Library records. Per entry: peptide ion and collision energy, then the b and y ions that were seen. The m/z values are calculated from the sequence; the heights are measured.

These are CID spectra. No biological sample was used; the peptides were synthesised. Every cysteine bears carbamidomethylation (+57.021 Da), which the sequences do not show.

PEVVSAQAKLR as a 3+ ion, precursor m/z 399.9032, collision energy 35
175.119   20 y1
208.653   10 y3 2+
227.103   180 b2
244.171   30 y4 2+
288.203   50 y2
308.200   20 y5 2+
326.171   110 b3
343.719   60 y6 2+
387.235   210 y7 2+
416.298   70 y3
425.239   30 b4
436.769   320 y8 2+
486.303   1000 y9 2+
487.335   160 y4
512.271   40 b5
550.825   370 y10 2+
583.309   20 b6
615.394   60 y5
686.431   20 y6
773.463   50 y7

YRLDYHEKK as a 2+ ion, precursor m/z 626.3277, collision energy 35
275.208   120 y2
320.172   70 b2
356.177   10 b5 2+
404.250   30 y3
424.706   110 b6 2+
433.256   20 b3
466.745   30 y7 2+
489.227   370 b7 2+
541.309   90 y4
548.283   590 b4
553.275   1000 b8 2+
704.373   220 y5
711.346   110 b5
819.400   40 y6
848.405   250 b6
932.484   20 y7
977.448   550 b7
1105.542   160 b8

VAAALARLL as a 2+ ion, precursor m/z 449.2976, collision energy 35
132.102   30 y1
171.113   250 b2
242.150   210 b3
245.186   130 y2
293.208   20 y5 2+
313.187   290 b4
327.208   200 b7 2+
364.245   170 y7 2+
383.750   240 b8 2+
399.763   40 y8 2+
401.287   240 y3
426.271   690 b5
472.324   1000 y4
497.308   160 b6
585.408   640 y5
653.409   250 b7
656.445   260 y6
727.482   670 y7
766.493   300 b8
798.520   60 y8

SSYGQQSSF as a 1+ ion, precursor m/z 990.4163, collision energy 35
395.156   43 b4
468.209   243 y4
523.215   186 b5
596.267   100 y5
651.273   814 b6
653.289   414 y6
738.305   686 b7
816.352   1000 y7
825.337   700 b8
903.384   57 y8

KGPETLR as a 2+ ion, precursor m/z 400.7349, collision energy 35
175.119   150 y1
288.203   130 y2
308.177   30 y5 2+
313.679   120 b6 2+
336.687   1000 y6 2+
412.219   20 b4
513.267   30 b5
626.351   90 b6
672.367   40 y6

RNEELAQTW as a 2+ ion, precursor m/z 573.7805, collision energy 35
205.097   276 y1
306.145   724 y2
434.203   241 y3
471.736   552 b8 2+
505.241   207 y4
529.237   103 b4
618.325   69 y5
642.321   379 b5
713.358   414 b6
841.416   1000 b7
942.464   759 b8